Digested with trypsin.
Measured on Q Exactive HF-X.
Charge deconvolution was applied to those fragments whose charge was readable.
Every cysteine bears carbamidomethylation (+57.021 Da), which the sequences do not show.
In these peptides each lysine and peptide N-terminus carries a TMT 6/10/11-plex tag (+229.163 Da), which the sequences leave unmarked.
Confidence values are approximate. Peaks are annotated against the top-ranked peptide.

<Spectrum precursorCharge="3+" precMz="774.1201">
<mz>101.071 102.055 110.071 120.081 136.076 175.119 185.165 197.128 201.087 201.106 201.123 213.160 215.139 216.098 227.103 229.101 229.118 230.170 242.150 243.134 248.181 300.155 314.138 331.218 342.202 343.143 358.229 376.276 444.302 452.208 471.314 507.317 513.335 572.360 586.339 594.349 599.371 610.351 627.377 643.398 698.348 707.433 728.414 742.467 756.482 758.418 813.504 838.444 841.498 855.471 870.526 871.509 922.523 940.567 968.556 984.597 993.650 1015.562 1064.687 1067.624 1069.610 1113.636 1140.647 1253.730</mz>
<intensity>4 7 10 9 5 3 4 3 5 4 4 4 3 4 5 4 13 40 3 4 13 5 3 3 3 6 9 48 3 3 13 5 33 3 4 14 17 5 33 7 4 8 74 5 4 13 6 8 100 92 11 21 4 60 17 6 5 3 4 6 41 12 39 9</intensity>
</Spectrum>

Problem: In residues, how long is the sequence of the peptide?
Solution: Residue count: 16.

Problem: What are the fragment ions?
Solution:
- 376.28: y1+ +K
- 513.34: y2+ +H
- 627.38: y3+ +N
- 758.42: y4+ +M
- 855.47: y5+ +P
- 968.56: y6+ +L
- 1067.62: y7+ +V
- 358.23: b1+ +Q
- 471.31: b2+ +I
- 599.37: b3+ +Q
- 728.41: b4+ +E
- 841.50: b5+ +L
- 940.57: b6+ +V
- 1069.61: b7+ +E
- 1140.65: b8+ +A
- 1253.73: b9+ +I
- 610.35: y3-NH3+
- 838.44: y5-NH3+
- 813.50: a5+
- 185.17: internal LV-CO
- 201.09: internal EA
- 201.11: internal PM-CO
- 201.12: internal VE-CO
- 213.16: internal LV
- 215.14: internal EL-CO
- 229.10: internal PM
- 229.12: internal VE
- 242.15: internal IQ
- 243.13: internal EL
- 300.16: internal VEA
- 342.20: internal ELV
- 343.14: internal PMN
- 101.07: Q immonium
- 102.06: E immonium
- 110.07: H immonium
- 230.17: intact tag

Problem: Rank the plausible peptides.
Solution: QIQELVEAIVLPMNHK (99%)

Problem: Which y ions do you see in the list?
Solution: y1, y2, y3, y4, y5, y6 and y7.

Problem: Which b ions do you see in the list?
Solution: b1, b2, b3, b4, b5, b6, b7, b8 and b9.

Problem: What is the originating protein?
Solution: 26S proteasome regulatory subunit 6A (PSMC3, P17980), residues 194 to 209.